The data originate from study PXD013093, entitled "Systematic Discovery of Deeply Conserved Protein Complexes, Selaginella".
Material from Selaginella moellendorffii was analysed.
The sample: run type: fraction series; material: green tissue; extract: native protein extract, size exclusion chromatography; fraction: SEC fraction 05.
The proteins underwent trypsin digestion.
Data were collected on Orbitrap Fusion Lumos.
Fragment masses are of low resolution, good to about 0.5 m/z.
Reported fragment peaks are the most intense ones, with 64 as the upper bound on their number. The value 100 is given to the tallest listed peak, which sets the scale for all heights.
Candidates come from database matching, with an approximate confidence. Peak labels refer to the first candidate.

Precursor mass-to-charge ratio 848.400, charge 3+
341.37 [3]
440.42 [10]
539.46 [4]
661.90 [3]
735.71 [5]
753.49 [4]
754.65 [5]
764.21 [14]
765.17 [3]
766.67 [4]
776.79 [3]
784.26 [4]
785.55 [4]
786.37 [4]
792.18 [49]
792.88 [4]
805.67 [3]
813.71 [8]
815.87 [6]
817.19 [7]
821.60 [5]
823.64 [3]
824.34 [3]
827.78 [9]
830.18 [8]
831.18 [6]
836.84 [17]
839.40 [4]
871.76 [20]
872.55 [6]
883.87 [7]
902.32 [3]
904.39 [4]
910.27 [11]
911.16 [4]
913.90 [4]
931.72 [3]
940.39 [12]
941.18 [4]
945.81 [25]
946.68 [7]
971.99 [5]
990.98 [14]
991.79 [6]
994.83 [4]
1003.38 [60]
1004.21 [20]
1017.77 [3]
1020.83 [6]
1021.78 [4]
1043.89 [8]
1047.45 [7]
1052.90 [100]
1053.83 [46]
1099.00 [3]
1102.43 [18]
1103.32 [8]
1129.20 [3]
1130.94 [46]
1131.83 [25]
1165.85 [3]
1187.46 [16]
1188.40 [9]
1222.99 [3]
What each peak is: y19++ at 1052.90; y18++ at 1003.38; y22+++ at 792.18; y21++ at 1130.94; y17++ at 945.81; y20++ at 1102.43; y15-NH3++ or y15-H2O++ at 836.84; y22++ at 1187.46; y14++ at 764.21; y16++ at 910.27; b5 at 440.42; b6 at 539.46; b4 at 341.37; y12++ at 661.90
Sequences that fit:
  VALGVVDAEYGM(ox)GTANTAM(ox)VYHNK [0.90]
Modifications: oxidation on M12 and oxidation on M19
Formula: C109H171N29O37S2
Calculated mass: 2542.1832 Da
Share of listed intensity explained: 52%
Bond coverage: 9 of 23
Neutral mass: 2542.178 Da